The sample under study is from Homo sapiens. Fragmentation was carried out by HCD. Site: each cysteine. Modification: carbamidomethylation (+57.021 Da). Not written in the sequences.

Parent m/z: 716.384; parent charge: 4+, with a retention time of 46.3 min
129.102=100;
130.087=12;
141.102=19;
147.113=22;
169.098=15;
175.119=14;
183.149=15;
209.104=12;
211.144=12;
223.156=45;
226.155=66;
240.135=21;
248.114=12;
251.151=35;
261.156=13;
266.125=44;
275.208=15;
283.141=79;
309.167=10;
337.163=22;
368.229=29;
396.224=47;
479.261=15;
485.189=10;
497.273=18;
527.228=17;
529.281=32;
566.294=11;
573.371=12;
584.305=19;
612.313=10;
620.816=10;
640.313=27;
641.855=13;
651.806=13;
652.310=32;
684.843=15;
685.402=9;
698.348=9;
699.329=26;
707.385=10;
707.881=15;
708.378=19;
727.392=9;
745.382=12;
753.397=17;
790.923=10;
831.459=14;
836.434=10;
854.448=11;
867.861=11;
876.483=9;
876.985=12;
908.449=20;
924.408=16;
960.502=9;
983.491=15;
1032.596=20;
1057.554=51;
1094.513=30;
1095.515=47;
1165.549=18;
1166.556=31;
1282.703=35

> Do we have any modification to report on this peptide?
Yes. Modification(s): oxidation on M4.

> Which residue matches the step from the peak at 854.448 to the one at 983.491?
Gap of 129.043 observed, consistent with residue mass 129.043 for glutamate (E).

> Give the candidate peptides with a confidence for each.
HIEM(ox)ILTEKEQIVPKPEEEVAQKK
Match probability: 99%

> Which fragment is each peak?
147.11 = y1; 275.21 = y2; 573.37 = y5; 831.46 = y7; 960.50 = y8; 1057.55 = y9; 529.28 = y9^2; 1282.70 = y11; 641.86 = y11^2; 876.48 = y15^2; 251.15 = b2; 527.23 = b4; 640.31 = b5; 753.40 = b6; 854.45 = b7; 983.49 = b8; 620.82 = b10^2; 684.84 = b11^2; 790.92 = b13^2; 129.10 = y1-H2O; 130.09 = y1-NH3; 836.43 = b7-H2O; 223.16 = a2; 485.19 = int PEEE; 876.99 = y15^2 M+1

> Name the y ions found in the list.
y1, y2, y5, y7, y8, y9, y11 and y15.

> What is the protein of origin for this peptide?
Large ribosomal subunit protein uL22 (RPL17, P18621), residues 145 to 168.

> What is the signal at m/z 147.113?
The m/z 147.113 peak is y1, meaning the last residue (K), charge 1+.

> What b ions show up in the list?
b2, b4, b5, b6, b7, b8, b10, b11 and b13.